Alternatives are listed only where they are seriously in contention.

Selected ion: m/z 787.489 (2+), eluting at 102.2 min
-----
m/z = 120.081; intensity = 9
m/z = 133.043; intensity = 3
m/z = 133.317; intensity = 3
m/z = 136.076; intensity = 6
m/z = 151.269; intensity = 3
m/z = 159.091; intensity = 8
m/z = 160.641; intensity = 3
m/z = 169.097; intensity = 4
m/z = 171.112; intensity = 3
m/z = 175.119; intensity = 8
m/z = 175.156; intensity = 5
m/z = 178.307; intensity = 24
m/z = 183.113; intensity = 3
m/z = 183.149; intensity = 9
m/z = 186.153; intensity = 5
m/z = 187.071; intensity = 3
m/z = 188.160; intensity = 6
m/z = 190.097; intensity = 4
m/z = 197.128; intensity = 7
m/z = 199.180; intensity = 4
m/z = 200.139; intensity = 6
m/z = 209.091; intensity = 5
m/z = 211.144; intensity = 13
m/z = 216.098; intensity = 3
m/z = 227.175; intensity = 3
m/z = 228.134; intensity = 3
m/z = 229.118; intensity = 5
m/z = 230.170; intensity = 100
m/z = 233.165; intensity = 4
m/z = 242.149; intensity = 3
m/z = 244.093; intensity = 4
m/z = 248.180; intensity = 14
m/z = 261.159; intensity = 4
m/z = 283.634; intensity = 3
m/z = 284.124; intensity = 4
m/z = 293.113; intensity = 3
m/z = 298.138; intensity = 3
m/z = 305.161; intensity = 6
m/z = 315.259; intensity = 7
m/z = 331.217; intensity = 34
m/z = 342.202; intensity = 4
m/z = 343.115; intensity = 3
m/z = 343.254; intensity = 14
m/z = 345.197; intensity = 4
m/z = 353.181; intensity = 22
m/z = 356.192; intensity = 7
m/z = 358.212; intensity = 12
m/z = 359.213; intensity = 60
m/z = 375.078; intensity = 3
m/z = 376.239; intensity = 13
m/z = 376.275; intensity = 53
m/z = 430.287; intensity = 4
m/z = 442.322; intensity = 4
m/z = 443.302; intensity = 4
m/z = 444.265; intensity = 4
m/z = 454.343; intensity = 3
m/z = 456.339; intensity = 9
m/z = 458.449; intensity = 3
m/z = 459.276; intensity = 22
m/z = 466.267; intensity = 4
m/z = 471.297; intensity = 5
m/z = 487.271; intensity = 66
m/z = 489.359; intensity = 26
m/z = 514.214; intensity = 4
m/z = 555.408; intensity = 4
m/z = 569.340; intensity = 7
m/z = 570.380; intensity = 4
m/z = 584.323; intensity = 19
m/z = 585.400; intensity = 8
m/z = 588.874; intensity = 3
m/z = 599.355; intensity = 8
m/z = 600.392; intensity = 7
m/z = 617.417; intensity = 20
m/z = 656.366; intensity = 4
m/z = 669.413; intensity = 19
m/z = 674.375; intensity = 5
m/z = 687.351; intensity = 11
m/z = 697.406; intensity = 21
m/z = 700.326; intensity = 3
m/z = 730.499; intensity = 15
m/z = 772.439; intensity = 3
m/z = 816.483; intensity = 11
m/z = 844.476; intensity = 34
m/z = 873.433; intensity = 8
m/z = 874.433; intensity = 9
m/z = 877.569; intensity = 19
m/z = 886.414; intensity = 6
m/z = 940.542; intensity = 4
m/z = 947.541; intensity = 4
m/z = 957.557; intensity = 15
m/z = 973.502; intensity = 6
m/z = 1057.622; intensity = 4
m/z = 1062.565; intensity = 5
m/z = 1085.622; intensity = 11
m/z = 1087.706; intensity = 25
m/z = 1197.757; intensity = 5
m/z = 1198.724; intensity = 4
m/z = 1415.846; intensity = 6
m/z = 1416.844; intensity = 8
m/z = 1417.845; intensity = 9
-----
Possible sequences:
#1 [+229.1629]-EQPIFLQLK[+229.1629] (0.99)
PTMs: a TMT 6/10/11-plex tag on the N-terminus and a TMT 6/10/11-plex tag on K9
Formula: C69[13C]8H126N14[15N]2O18
Explained intensity: 62%
Bonds covered: 8 of 8
Order not fixed by the main ion series: none
Labelled peaks:
m/z 376.28: y1
m/z 489.36: y2
m/z 617.42: y3
m/z 730.50: y4
m/z 877.57: y5
m/z 1087.71: y7
m/z 359.21: b1
m/z 487.27: b2
m/z 584.32: b3
m/z 697.41: b4
m/z 844.48: b5
m/z 957.56: b6
m/z 1085.62: b7
m/z 600.39: y3-17
m/z 331.22: a1
m/z 459.28: a2
m/z 669.41: a4
m/z 816.48: a5
m/z 1057.62: a7
m/z 183.15: int PI-28
m/z 211.14: int PI
m/z 233.17: int IF-28
m/z 242.15: int LQ
m/z 261.16: int IF
m/z 358.21: int PIF
m/z 471.30: int PIFL
m/z 599.36: int PIFLQ
m/z 120.08: imm F
m/z 230.17: tag ion

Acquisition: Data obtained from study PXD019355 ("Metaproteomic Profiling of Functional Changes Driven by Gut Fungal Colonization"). Material from Mus musculus was analysed. Sample conditions: material: jejunal tissue. Cleaved with trypsin. The fragmentation method was HCD, and the measurements were made on Orbitrap Fusion Lumos.